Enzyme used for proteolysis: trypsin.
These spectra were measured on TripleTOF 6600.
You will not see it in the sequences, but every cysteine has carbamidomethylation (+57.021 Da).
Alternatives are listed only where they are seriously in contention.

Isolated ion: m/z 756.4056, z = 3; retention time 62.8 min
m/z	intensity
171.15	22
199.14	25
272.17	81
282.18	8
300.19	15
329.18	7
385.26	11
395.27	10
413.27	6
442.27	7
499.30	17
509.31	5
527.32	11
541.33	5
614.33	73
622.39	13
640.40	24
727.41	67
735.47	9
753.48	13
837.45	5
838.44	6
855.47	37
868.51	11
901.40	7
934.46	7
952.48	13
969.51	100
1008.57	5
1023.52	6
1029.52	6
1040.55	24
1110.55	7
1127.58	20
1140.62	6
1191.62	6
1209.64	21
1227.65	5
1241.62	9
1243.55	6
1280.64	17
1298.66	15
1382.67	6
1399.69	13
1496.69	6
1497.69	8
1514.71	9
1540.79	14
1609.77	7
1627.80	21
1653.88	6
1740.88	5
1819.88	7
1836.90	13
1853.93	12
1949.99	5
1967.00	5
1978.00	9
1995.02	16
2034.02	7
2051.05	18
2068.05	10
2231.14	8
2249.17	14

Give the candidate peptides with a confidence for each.
1. VVTINLLDTGNSANQLDNIPR [99%]

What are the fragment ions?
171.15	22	a2
199.14	25	b2
272.17	81	y2
282.18	8	b3-H2O
300.19	15	b3
329.18	7	internal TIN
385.26	11	y3
395.27	10	b4-H2O
413.27	6	b4
442.27	7	internal TINL
499.30	17	y4
509.31	5	b5-H2O
527.32	11	b5
541.33	5	?
614.33	73	y5
622.39	13	b6-H2O
640.40	24	b6
727.41	67	y6
735.47	9	b7-H2O
753.48	13	b7
837.45	5	y7-H2O
838.44	6	y7-NH3
855.47	37	y7
868.51	11	b8
901.40	7	?
934.46	7	?
952.48	13	y8-NH3
969.51	100	y8
1008.57	5	b10-H2O
1023.52	6	y9-NH3
1029.52	6	?
1040.55	24	y9
1110.55	7	y10-NH3
1127.58	20	y10
1140.62	6	b11
1191.62	6	?
1209.64	21	b12-H2O
1227.65	5	b12
1241.62	9	y11
1243.55	6	?
1280.64	17	y12-H2O
1298.66	15	?
1382.67	6	y13-NH3
1399.69	13	y13
1496.69	6	y14-H2O
1497.69	8	y14-NH3
1514.71	9	y14
1540.79	14	b15
1609.77	7	y15-H2O
1627.80	21	y15
1653.88	6	b16
1740.88	5	y16
1819.88	7	?
1836.90	13	y17-H2O
1853.93	12	?
1949.99	5	y18-H2O
1967.00	5	?
1978.00	9	b19-H2O
1995.02	16	?
2034.02	7	?
2051.05	18	y19-H2O
2068.05	10	?
2231.14	8	?
2249.17	14	?